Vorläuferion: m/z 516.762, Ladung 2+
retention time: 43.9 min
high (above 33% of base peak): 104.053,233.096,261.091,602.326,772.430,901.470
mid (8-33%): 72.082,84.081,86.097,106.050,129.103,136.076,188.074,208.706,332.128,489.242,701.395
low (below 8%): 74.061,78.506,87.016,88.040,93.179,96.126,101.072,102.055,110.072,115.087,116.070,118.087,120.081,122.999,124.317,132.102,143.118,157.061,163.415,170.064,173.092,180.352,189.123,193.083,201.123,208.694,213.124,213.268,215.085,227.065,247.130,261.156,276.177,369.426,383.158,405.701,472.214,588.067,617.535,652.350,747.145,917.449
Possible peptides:
  MEAVLRENA 0.99
Chemical formula: C42H73N13O15S
Monoisotopic mass: 1031.5070 Da
Explained intensity: 66%
Bonds covered: 5 of 8
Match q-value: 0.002
Protein: Angiomotin-like protein 2 (AMOTL2, Q9Y2J4)
Location: 314-322
Taxon: Homo sapiens
Precursor neutral mass: 1031.509 Da
Annotation: 489.242 y4; 602.326 y5; 701.395 y6; 772.430 y7; 901.470 y8; 261.091 b2; 332.128 b3; 472.214 y4-NH3; 233.096 a2; 72.082 immonium V; 86.097 immonium L/I; 102.055 immonium E; 104.053 immonium M

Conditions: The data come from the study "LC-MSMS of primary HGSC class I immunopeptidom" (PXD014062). The biological source of the sample is Homo sapiens. Survey of the MHC class I immunopeptidome of primary high-grade serous ovarian cancer tumors to find tumor-specific antigens, including those from non-exonic and aberrantly expressed sequences. Each tumor was analysed separately, with some tumors injected twice; there are no treatment or control groups. Sample conditions: material: ovarian tumor tissue; clinical group: high-grade serous ovarian carcinoma; extract: MHC class I immunoprecipitated peptides (W6/32). No digest: the peptides were measured without adding a protease. Recorded on Q Exactive HF.